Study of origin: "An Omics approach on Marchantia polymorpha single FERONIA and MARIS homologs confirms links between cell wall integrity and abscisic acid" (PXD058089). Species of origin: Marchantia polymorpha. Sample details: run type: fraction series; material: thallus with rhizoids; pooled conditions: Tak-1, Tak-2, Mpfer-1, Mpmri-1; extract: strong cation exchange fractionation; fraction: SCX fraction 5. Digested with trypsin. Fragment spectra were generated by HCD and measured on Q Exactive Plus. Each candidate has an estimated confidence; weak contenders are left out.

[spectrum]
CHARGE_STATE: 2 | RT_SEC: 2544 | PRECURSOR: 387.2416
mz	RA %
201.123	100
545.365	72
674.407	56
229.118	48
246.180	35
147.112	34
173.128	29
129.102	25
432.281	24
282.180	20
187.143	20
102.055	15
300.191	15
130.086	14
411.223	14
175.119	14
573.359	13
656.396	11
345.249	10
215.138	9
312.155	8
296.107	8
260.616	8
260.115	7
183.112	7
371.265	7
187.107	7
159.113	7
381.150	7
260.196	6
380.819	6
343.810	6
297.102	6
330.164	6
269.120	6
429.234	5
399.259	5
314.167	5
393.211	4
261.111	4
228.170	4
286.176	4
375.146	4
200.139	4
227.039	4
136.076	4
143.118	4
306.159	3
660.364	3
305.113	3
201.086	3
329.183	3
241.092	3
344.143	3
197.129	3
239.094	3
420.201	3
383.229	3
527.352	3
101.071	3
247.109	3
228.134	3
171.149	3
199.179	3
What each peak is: 147.11: y1 +K; 246.18: y2 +V; 345.25: y3 +V; 432.28: y4 +S; 545.37: y5 +L; 674.41: y6 +E; 229.12: b2 +VE; 429.23: b4 +LS; 129.10: y1-H2O; 130.09: y1-NH3; 228.17: y2-H2O; 527.35: y5-H2O; 656.40: y6-H2O; 411.22: b4-H2O; 201.12: a2; 159.11: SV-CO internal; 187.11: SV internal; 282.18: LSV-H2O internal; 286.18: SVV internal; 300.19: LSV internal; 312.16: ELS-H2O internal; 330.16: ELS internal; 399.26: LSVV internal; 102.06: immonium E
Candidates:
1. VELSVVK: near certain, 99%
Elemental formula: C35H64N8O11 | Monoisotopic mass: 772.4695 Da | Cleavages seen: 6 of 6